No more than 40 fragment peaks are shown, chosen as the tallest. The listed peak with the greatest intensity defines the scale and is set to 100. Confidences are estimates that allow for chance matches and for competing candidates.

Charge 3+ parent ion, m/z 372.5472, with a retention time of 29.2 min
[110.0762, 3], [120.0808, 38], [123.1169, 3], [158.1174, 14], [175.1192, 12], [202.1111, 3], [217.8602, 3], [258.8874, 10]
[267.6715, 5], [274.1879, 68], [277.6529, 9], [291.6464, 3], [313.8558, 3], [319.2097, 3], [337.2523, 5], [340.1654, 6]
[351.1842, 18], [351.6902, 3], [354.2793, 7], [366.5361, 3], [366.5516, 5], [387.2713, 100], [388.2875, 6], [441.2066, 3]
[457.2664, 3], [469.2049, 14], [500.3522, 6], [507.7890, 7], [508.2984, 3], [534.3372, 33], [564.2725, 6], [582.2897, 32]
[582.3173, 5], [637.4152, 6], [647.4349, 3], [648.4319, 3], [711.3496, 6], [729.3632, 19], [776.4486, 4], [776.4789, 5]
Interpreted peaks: {"387.2713": "y3", "274.1879": "y2", "120.0808": "F immonium", "534.3372": "y4", "582.2897": "b5", "729.3632": "b6", "469.2049": "b4", "175.1192": "y1", "507.7890": "y8 2+", "564.2725": "b5-H2O", "340.1654": "b3", "711.3496": "b6-H2O", "267.6715": "y4 2+", "776.4789": "y6", "366.5361": "parent-H2O 3+", "291.6464": "b5 2+", "441.2066": "a4", "457.2664": "y7 2+", "508.2984": "y8 2+ iso1", "647.4349": "y5"}
Shortlist:
* TTHELFLVR - firm, 99%
Formula: C51H82N14O14 | Mass error: +5.6 ppm | Share of listed intensity explained: 76% | Backbone bonds with an ion: 8 of 8 | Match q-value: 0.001 | From protein: Annexin (F8388_020175, A0A7J6HZ01) | Location: 114-122 | Taxon: Cannabis sativa | Precursor neutral mass: 1114.620 Da | Order not fixed by the main ion series: none

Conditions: Sample organism: Cannabis sativa. Recorded for this sample: material: hypocotyl; treatment: control. The sample was digested using trypsin. Fragment spectra were generated by CID and measured on TripleTOF 6600.